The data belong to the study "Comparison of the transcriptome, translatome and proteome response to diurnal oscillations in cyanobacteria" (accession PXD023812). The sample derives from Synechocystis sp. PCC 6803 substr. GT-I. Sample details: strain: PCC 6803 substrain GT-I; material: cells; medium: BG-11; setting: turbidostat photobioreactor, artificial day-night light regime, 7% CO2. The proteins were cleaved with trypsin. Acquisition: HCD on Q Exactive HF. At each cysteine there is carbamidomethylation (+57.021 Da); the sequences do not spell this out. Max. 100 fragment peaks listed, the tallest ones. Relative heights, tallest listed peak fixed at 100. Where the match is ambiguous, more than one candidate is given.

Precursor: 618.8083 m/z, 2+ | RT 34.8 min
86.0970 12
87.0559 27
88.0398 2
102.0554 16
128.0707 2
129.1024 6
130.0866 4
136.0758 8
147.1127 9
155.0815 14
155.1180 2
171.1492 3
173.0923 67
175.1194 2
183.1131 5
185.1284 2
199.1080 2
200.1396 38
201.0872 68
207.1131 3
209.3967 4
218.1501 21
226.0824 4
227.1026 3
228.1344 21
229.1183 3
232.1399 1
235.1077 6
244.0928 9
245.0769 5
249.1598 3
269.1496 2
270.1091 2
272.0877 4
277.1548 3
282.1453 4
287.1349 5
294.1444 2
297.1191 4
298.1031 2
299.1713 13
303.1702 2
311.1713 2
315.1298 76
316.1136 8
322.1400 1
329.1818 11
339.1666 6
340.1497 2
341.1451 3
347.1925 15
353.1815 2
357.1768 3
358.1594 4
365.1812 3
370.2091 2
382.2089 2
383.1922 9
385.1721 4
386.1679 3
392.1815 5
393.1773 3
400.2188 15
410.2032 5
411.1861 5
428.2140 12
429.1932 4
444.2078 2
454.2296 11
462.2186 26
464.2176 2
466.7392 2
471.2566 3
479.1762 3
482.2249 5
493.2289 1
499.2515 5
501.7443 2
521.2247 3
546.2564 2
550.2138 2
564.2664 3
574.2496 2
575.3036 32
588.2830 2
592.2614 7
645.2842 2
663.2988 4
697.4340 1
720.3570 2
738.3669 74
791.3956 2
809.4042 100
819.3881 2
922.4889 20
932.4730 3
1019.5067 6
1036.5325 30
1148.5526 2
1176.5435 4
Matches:
1) AENLAYLDEAK: 99%
Molecular formula: C54H85N13O20; Calculated mass: 1235.6034 Da; Bonds covered: 9 of 10; Protein: Slr1763 protein (slr1763, P73040); Protein's organism: Synechocystis sp.; Neutral mass: 1235.602 Da; Order taken from the database: A1-E2
Annotated peaks: {"809.4042": "y7", "315.1298": "b3", "738.3669": "y6", "201.0872": "b2", "173.0923": "a2", "200.1396": "y2-H2O", "575.3036": "y5", "1036.5325": "y9", "87.0559": "immonium N", "462.2186": "y4", "218.1501": "y2", "228.1344": "int. NL", "922.4889": "y8", "102.0554": "immonium E", "347.1925": "y3", "400.2188": "a4", "299.1713": "int. NLA", "86.0970": "immonium L/I", "428.2140": "b4", "329.1818": "y3-H2O", "244.0928": "int. EN", "147.1127": "y1", "136.0758": "immonium Y", "316.1136": "int. DEA", "235.1077": "int. AY", "129.1024": "y1-H2O", "339.1666": "int. ENL-H2O", "1019.5067": "y9-NH3", "411.1861": "b4-NH3", "392.1815": "int. YLD", "499.2515": "b5", "287.1349": "a3", "410.2032": "b4-H2O", "482.2249": "b5-NH3", "245.0769": "int. DE", "226.0824": "int. EN-H2O", "297.1191": "b3-H2O", "358.1594": "int. LDE", "130.0866": "y1-NH3", "207.1131": "int. AY-CO", "471.2566": "a5", "521.2247": "int. YLDE", "357.1768": "int. ENL", "249.1598": "int. YL-CO", "229.1183": "int. LD", "277.1548": "int. YL", "88.0398": "immonium D", "185.1284": "int. LA", "444.2078": "y4-H2O", "340.1497": "int. LDE-H2O", "791.3956": "y7-H2O", "1148.5526": "y10-NH3", "720.3570": "y6-H2O", "645.2842": "b6-NH3", "298.1031": "b3-NH3"}